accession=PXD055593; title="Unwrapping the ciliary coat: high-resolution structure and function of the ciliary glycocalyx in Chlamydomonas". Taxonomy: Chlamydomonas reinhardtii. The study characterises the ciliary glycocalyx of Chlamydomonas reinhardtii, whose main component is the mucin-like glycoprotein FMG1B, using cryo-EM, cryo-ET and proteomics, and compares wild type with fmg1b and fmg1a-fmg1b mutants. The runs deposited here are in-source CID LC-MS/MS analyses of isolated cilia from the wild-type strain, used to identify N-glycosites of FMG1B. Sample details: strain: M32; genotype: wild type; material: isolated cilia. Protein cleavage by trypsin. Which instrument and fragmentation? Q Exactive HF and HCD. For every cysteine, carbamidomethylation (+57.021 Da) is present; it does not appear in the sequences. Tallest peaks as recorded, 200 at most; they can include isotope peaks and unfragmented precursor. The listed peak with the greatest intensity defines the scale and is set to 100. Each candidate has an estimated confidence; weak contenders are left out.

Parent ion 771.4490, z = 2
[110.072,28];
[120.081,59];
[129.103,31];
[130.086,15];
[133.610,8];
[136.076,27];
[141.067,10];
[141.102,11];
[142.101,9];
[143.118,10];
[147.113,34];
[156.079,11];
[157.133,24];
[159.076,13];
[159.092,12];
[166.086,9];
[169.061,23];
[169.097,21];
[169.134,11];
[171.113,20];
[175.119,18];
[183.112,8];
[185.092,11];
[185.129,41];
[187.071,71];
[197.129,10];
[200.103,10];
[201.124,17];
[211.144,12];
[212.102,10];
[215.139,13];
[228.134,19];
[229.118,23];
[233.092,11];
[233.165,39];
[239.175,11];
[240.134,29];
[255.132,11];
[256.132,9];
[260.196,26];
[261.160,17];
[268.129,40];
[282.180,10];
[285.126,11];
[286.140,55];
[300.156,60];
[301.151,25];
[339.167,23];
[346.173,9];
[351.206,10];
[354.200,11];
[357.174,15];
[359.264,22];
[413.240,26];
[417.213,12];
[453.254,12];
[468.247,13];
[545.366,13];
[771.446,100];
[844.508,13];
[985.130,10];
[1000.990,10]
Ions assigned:
| m/z | ion |
|---|---|
| 129.103 | y1-H2O |
| 130.086 | y1-NH3 |
| 147.113 | y1 |
| 159.076 | a2 |
| 169.061 | b2-H2O |
| 187.071 | b2 |
| 228.134 | int. GVA |
| 260.196 | y2 |
| 268.129 | b3-H2O |
| 286.140 | b3 |
| 300.156 | int. ALD |
| 339.167 | b4-H2O |
| 357.174 | b4 |
| 359.264 | y3 |
| 413.240 | int. ALDI |
| 545.366 | y5 |
| 771.446 | p++ |
| 844.508 | y8 |
Match: EGVALDIALDSVVLK
How sure: 99%
Molecular formula: C69H120N16O23 | Monoisotopic mass: 1540.8712 Da | Precursor error: +7.9 ppm | Share of listed intensity explained: 46% | Cleavages seen: 8 of 14 | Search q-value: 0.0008 | Species: Chlamydomonas reinhardtii | Order not fixed by the main ion series: E1-G2, L5-I7, A8-D10, S11-V12